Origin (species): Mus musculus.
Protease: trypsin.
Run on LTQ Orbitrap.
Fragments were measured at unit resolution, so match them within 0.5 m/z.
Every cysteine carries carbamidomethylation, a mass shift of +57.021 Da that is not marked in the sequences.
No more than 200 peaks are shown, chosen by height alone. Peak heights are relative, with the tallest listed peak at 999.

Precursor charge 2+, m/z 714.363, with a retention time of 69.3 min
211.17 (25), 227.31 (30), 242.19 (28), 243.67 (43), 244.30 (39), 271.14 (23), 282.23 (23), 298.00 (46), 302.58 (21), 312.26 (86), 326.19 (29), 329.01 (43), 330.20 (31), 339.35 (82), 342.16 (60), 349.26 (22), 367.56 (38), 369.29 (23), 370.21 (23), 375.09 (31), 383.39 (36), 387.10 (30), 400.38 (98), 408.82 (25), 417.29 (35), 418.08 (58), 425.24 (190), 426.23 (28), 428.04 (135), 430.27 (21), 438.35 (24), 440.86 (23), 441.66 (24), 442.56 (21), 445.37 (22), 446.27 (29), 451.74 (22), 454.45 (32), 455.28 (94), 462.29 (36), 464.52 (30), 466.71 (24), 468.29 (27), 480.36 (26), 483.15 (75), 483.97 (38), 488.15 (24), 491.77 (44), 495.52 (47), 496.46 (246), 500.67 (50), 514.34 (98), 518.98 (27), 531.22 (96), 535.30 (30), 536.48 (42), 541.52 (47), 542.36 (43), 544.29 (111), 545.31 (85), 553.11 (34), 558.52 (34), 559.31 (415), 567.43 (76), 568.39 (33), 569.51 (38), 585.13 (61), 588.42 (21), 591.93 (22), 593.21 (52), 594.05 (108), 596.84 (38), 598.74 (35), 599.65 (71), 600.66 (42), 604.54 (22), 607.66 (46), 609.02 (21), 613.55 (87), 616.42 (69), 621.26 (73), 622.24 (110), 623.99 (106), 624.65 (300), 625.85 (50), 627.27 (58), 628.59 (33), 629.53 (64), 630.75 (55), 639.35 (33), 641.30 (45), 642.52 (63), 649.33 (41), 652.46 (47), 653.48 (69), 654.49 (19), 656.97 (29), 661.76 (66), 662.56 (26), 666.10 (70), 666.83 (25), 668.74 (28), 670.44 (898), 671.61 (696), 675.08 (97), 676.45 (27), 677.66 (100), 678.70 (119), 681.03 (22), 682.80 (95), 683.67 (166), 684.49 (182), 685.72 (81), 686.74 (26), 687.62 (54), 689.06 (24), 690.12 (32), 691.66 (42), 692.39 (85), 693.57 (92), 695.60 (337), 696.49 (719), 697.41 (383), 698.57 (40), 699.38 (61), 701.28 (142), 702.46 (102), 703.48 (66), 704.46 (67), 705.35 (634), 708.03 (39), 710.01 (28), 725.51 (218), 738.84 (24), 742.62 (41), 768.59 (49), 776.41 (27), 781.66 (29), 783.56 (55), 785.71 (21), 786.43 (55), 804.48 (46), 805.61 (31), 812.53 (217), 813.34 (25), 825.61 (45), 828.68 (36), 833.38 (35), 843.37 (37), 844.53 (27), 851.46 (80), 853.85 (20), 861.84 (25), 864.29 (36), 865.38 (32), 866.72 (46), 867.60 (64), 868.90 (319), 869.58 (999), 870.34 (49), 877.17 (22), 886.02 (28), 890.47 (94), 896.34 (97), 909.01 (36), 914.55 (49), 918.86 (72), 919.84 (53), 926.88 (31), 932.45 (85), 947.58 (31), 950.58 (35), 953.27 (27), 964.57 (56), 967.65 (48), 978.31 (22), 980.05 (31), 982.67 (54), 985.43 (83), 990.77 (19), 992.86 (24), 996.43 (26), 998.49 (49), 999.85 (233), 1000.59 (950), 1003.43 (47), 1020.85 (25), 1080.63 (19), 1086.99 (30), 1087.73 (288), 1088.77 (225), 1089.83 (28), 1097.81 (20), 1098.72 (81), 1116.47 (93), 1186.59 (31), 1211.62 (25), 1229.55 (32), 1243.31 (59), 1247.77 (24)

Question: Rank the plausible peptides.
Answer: ALGWMGSTGAALMR[+6.0201], 0.99

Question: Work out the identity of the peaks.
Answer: 242.19 b3, 312.26 y2, 400.38 a4, 425.24 y3, 426.23 y3+i, 496.46 y4, 559.31 b5, 567.43 y5, 568.39 y5+i, 588.42 a6, 594.05 y11(2+), 613.55 y12-H2O(2+), 616.42 b6, 705.35 prec-H2O(2+), 725.51 y7, 786.43 b8-H2O, 804.48 b8, 805.61 b8+i, 812.53 y8, 813.34 y8+i, 869.58 y9, 914.55 b10-H2O, 932.45 b10, 1000.59 y10, 1098.72 b12-H2O, 1247.77 b13